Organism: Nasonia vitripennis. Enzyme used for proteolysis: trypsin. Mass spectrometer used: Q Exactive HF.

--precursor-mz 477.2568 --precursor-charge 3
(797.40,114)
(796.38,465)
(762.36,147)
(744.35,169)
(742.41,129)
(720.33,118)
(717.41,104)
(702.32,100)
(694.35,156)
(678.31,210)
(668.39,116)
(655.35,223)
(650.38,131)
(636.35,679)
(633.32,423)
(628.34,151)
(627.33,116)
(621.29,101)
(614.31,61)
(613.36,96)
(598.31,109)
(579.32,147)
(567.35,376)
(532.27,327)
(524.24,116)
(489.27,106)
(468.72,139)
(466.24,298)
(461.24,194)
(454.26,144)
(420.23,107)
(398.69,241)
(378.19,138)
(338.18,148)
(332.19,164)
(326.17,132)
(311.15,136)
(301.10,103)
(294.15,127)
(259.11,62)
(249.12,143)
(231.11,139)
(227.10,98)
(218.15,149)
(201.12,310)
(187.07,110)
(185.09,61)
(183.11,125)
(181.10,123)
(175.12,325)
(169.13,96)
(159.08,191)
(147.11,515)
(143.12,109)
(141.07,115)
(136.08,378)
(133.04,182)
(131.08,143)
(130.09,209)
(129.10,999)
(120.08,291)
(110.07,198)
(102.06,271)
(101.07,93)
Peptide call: KPVELTETAENAK 99%
Mods: none
Calculated monoisotopic mass: 1428.7460 Da
Mass error: +1.8 ppm
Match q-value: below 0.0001
Neutral mass: 1428.749 Da
Interpreted peaks: 102.06: imm(E), 129.10: y1-H2O, 130.09: y1-NH3, 147.11: y1, 201.12: y2-NH3, 218.15: y2, 326.17: PVE internal, 332.19: y3, 454.26: b4, 461.24: y4, 532.27: y5, 567.35: b5, 633.32: y6, 650.38: b6-H2O, 668.39: b6, 744.35: y7-H2O, 762.36: y7